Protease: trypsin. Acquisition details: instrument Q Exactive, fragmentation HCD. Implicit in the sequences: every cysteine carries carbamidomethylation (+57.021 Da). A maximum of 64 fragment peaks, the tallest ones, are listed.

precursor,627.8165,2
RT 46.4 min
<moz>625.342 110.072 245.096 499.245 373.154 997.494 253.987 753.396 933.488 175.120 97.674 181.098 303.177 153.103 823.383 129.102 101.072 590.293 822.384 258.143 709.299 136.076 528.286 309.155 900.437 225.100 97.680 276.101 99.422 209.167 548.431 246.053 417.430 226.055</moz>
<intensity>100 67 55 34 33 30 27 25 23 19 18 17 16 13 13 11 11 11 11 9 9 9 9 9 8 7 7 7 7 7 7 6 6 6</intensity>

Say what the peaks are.
y1 175.120
y2 303.177
y4 528.286
y5 625.342
y6 753.396
y7 900.437
y8 997.494
y8++ 499.245
b3 258.143
y8-CH4SO 933.488
int. PM[Oxidation]Q 373.154
immonium Q 101.072

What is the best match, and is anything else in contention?
1. SGIPM[Oxidation]QPPQQR (prob. 0.99)

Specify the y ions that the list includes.
y1, y2, y4, y5, y6, y7 and y8.

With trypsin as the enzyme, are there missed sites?
None were missed.

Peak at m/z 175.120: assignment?
m/z 175.120 is due to y1, that is, the last residue (R), charge 1+.

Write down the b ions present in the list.
b3.